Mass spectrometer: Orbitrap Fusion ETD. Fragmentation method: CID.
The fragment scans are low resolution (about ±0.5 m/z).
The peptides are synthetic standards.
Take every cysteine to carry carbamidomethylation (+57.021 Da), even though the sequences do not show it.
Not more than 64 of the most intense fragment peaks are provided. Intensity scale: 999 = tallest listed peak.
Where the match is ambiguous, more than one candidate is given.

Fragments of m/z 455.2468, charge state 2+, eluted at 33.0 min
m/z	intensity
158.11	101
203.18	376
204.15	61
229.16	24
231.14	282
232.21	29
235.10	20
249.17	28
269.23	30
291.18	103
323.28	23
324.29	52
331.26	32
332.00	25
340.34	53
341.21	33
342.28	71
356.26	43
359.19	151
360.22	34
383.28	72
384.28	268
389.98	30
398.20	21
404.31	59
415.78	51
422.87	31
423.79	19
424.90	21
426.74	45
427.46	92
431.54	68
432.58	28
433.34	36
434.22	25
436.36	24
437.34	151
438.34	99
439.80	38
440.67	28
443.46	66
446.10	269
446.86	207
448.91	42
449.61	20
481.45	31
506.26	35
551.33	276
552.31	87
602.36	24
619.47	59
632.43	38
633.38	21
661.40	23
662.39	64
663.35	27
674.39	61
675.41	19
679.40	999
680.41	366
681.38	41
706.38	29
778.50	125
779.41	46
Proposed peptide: MVQFLSGK
Match confidence: 99%
Modified residues: none; Precursor mass error: +0.1 ppm; Backbone bonds with an ion: 6 of 7; Residues the ladder does not order: G7-K8
Marked peaks: {"203.18": "a2", "204.15": "y2", "231.14": "b2", "291.18": "y3", "359.19": "b3", "360.22": "b3+i", "404.31": "y4", "446.10": "precursor-18^2", "506.26": "b4", "551.33": "y5", "552.31": "y5+i", "602.36": "b5-17", "619.47": "b5", "661.40": "y6-18", "662.39": "y6-17", "663.35": "y6-17+i", "679.40": "y6", "680.41": "y6+i", "706.38": "b6", "778.50": "y7", "779.41": "y7+i"}